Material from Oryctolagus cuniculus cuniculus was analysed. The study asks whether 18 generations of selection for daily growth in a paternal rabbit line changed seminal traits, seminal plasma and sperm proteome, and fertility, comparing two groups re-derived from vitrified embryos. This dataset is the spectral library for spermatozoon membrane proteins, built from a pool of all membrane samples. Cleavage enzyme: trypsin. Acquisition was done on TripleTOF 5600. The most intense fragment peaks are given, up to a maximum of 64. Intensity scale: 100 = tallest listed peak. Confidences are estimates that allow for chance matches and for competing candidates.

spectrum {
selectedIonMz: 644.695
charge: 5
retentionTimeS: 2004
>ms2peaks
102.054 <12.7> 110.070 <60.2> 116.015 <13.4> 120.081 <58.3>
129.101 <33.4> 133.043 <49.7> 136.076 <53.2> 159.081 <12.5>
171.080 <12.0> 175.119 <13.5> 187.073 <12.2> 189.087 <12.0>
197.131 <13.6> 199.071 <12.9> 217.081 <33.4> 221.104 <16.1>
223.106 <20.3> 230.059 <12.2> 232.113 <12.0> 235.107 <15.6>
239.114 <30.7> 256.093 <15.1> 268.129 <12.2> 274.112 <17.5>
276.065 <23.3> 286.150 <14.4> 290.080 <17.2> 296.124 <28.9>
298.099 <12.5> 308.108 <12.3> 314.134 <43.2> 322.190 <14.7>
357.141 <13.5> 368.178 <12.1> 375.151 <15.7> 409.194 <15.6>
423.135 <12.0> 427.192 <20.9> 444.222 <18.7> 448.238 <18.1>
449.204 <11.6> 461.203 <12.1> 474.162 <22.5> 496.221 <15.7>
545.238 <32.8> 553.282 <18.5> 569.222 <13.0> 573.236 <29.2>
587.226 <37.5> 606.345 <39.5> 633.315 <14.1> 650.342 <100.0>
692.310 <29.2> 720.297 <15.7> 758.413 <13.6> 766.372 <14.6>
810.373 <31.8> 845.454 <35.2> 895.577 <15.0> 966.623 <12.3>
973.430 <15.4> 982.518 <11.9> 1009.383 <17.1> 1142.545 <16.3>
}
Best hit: HTSTC(cam)PLC(cam)DFC(cam)SLKLEQC(cam)HSEVNLQR [fairly confident]
Elemental formula: C132H211N41O45S4
Share of listed intensity explained: 29%
Measured neutral mass: 3218.439 Da
Order taken from the database: H1-T2, S3-T4, P6-Q17, E21-Q25
Annotated peaks: 102.054 (E immonium), 110.070 (H immonium), 120.081 (F immonium), 133.043 (C(cam) immonium), 175.119 (y1+), 221.104 (b2-H2O+), 239.114 (b2+), 286.150 (y2-NH3+), 423.135 (internal-C(cam)DF), 427.192 (b4+), 569.222 (b5-H2O+), 587.226 (b5+), 758.413 (y6+), 845.454 (y7+), 982.518 (y8+), 1142.545 (y9+)